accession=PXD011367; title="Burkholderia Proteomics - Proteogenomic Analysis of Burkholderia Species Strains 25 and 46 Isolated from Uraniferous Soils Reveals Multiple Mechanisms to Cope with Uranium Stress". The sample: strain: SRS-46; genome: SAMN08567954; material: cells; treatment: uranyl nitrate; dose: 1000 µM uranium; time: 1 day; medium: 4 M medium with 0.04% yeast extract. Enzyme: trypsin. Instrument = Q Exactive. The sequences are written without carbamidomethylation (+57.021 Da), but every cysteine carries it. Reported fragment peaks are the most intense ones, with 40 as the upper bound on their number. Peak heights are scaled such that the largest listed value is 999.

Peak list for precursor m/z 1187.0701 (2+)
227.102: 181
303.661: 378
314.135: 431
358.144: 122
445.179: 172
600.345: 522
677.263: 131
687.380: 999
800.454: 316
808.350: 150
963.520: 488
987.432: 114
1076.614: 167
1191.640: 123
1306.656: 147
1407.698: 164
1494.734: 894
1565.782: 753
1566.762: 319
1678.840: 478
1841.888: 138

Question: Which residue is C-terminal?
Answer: R = arginine.

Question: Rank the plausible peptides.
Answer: SPEMSYLASTDDIYISPSQIR (confidence 99%)

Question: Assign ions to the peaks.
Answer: int. PE at 227.10, b3 at 314.14, int. PEM at 358.14, b4 at 445.18, y5 at 600.35, b6-H2O at 677.26, y6 at 687.38, y7 at 800.45, b7 at 808.35, y8 at 963.52, y9 at 1076.61, y10 at 1191.64, y11 at 1306.66, y12 at 1407.70, y13 at 1494.73, y14 at 1565.78, y15 at 1678.84

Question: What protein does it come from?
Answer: Transcription termination factor Rho (rho, A0A081V4G5, Burkholderia cepacia), residues 67 to 87; it is shared, with other genes numbering 1.